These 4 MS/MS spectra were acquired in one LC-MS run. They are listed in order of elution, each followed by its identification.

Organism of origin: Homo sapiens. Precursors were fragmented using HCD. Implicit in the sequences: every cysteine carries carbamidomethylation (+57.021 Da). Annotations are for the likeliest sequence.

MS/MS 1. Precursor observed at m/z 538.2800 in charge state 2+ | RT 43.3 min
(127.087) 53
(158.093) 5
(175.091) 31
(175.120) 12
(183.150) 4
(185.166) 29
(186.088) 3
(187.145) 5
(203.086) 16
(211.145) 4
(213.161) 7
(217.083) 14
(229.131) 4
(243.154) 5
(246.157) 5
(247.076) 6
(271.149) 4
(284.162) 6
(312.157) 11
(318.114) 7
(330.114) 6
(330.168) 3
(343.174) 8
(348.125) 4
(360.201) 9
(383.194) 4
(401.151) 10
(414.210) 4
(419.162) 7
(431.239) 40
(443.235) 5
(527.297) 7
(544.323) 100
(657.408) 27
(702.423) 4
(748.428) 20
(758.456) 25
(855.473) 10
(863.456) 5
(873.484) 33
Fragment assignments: y1 +R (175.12) | y2 +A (246.16) | y3 +N (360.20) | y4 +A (431.24) | y5 +L (544.32) | y6 +I (657.41) | y7 +T (758.46) | y8 +D (873.48) | b2 +AM (203.09) | b3 +D (318.11) | b4 +T (419.16) | y1-NH3 (158.09) | y2-NH3 (229.13) | y3-NH3 (343.17) | y4-NH3 (414.21) | y5-NH3 (527.30) | y8-H2O (855.47) | b4-H2O (401.15) | a2 (175.09) | AN internal (186.09) | DT internal (217.08) | MD internal (247.08) | DTI-H2O internal (312.16) | MDT-H2O internal (330.11) | DTI internal (330.17) | MDT internal (348.13)
Possible identities:
1. AMDTILANAR | highly likely, 90%
Cleavages seen: 8 of 9 | Protein match: Glucosamine-6-phosphate deaminase 1 (GNPDA1, P46926)

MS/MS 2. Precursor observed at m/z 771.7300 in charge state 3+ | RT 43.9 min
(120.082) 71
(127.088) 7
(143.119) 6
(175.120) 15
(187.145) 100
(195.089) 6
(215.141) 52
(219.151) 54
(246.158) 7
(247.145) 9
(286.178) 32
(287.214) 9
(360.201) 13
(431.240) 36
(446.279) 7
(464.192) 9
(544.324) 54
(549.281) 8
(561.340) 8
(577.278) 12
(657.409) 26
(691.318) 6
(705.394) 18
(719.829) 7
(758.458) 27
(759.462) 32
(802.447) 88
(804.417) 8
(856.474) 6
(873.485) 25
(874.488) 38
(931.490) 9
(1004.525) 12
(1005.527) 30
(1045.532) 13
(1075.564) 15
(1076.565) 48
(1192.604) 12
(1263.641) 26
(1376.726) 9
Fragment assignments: y1 +R (175.12) | y5 (561.34) | y7 +GS (705.39) | y8 +P (802.45) | y9 +E (931.49) | y10 +N (1045.53) | y11 +F (1192.60) | y12 +A (1263.64) | y13 +I (1376.73) | b2 +FV (247.15) | a2 (219.15) | immonium F (120.08)
Possible identities:
1. FVGGIGPDGHIAFNEPGSSLVSR | highly likely, 90%
Cleavages seen: 10 of 22

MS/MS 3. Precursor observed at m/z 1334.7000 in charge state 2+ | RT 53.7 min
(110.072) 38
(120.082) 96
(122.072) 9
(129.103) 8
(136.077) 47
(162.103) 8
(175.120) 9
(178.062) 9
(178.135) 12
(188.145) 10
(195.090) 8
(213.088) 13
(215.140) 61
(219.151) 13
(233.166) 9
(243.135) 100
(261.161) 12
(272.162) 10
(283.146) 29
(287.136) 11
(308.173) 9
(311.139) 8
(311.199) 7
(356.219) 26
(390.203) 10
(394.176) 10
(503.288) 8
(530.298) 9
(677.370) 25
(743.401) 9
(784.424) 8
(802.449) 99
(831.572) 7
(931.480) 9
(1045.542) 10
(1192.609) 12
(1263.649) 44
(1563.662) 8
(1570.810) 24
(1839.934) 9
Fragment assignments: y1 +R (175.12) | y8 (802.45) | y9 +E (931.48) | y10 +N (1045.54) | y11 +F (1192.61) | y12 +A (1263.65) | y15 +GHI (1570.81) | y18 +GPD (1839.93) | b2 +IE (243.14) | b3 +L (356.22) | b4 +F (503.29) | y8-H2O (784.42) | a2 (215.14) | GH internal (195.09) | PD internal (213.09) | LF-CO internal (233.17) | LF internal (261.16) | GHI internal (308.17) | ELF internal (390.20) | immonium H (110.07) | immonium F (120.08)
Possible identities:
1. IELFVGGIGPDGHIAFNEPGSSLVSR | highly likely, 90%
Cleavages seen: 11 of 25 | Protein match: Glucosamine-6-phosphate deaminase 1 (GNPDA1, P46926)

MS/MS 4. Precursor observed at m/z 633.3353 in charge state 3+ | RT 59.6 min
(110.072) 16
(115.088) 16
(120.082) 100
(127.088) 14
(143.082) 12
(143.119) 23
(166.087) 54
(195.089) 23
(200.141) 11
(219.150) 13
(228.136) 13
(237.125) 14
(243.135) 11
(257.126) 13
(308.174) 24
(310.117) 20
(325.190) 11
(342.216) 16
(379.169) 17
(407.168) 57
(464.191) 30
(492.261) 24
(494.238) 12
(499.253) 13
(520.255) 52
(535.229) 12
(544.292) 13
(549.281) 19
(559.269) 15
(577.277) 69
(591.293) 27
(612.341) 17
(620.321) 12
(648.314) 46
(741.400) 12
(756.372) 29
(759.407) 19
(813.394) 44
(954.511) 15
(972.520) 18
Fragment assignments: y1 +F (166.09) | y2 +A (237.13) | y5 +GHI (544.29) | y7 +PD (756.37) | y8 +G (813.39) | b2 +AA (143.08) | b4 +GG (257.13) | b6 +IE (499.25) | b7 +L (612.34) | b8 +F (759.41) | b11 +VGG (972.52) | b8-H2O (741.40) | b11-H2O (954.51) | a2 (115.09) | GH internal (195.09) | GGI internal (228.14) | IE internal (243.14) | GHI internal (308.17) | DGH internal (310.12) | GIGP internal (325.19) | PDGH internal (407.17) | PDGHI internal (520.26) | PDGHIA internal (591.29) | immonium H (110.07) | immonium F (120.08)
Possible identities:
1. AAGGIELFVGGIGPDGHIAF | almost certain, 99%
Cleavages seen: 11 of 19 | Protein match: Glucosamine-6-phosphate deaminase 1 (GNPDA1, P46926)